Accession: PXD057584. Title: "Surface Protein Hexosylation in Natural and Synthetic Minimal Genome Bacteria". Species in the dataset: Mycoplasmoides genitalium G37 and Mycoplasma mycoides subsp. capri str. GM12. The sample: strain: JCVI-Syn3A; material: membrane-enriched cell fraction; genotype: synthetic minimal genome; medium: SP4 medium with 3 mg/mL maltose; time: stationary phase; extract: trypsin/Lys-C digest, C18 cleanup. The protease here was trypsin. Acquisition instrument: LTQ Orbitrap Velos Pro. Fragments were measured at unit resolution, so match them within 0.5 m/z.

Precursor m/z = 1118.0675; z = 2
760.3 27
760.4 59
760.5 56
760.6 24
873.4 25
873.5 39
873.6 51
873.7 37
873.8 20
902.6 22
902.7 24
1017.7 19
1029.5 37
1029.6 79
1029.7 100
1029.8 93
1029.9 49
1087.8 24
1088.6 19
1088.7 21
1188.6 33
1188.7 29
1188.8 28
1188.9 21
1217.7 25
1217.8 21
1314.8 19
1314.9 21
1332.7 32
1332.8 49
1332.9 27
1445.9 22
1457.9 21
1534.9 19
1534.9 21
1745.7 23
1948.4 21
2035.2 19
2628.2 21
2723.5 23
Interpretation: [Carbamidomethyl]-TVSLNDAYDAVGVISQAVNNK (25%); or TVSLNDAYD[Carbamidomethyl]AVGVISQAVNNK (5%); or TVSLND[Carbamidomethyl]AYDAVGVISQAVNNK (5%); or something else (65%)
Measured neutral mass: 2234.120 Da
Ion assignments, assuming the first: y7 760.4, y8 873.6, y10 1029.7, y13 1314.9, b11-H2O 1188.6, b14-H2O 1457.9, a15 1534.9